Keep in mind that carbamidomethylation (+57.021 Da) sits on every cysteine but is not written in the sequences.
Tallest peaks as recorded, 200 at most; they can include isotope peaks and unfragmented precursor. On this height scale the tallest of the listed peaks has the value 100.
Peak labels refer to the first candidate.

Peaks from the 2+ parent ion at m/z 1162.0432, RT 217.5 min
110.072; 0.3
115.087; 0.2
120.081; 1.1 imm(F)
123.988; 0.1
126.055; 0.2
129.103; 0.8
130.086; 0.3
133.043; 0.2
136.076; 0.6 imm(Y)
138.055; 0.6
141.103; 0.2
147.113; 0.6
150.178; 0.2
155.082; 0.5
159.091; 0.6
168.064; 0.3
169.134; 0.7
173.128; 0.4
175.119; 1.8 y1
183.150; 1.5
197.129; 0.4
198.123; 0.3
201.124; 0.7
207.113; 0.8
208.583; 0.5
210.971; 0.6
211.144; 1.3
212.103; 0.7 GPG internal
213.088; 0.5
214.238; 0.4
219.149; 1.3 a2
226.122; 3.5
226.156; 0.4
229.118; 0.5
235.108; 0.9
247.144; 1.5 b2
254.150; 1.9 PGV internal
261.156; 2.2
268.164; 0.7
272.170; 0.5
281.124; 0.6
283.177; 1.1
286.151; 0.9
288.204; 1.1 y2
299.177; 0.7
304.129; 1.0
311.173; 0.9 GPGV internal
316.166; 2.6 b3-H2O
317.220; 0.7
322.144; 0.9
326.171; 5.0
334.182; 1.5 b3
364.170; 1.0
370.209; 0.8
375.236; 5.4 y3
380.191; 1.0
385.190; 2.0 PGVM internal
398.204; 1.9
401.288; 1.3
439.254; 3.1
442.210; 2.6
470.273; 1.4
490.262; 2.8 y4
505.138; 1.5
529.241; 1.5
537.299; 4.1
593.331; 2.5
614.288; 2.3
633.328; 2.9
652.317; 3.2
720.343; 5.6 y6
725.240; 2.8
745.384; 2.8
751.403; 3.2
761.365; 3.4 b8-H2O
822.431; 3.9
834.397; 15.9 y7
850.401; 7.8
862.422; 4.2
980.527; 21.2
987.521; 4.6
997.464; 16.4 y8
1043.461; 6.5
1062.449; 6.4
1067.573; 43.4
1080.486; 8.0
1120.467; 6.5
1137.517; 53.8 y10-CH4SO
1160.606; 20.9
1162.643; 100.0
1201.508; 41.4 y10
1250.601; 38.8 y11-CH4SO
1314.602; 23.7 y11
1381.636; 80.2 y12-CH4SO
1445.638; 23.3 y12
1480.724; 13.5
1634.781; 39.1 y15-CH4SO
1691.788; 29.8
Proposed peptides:
1. VFSFSGPGVMLGM(+15.99)YNTEDSIR	0.99
Mods: oxidation on M13
Monoisotopic mass: 2322.0661 Da
Precursor mass error: +2.5 ppm
Intensity explained: 51%
Cleavages seen: 12 of 20
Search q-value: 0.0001
Observed mass: 2322.072 Da
Residues whose order the peaks leave open: V1-F2, F4-V9, G12-M13, T16-E17

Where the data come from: The study covers Homo sapiens and Toxoplasma gondii RH. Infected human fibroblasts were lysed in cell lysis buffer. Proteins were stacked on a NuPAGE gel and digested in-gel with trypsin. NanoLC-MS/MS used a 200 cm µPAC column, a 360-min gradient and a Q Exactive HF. Sample conditions: strain: RH AP2XII-1 mAID / AP2XI-2 mAID; material: infected human foreskin fibroblast cells; genotype: AP2XII-1 and AP2XI-2 conditional double knockdown (auxin-inducible degron); treatment: indole-3-acetic acid (AP2 depletion); time: 48 h; medium: DMEM with 10% fetal bovine serum. enzyme=trypsin. For these measurements the instrument was Q Exactive HF.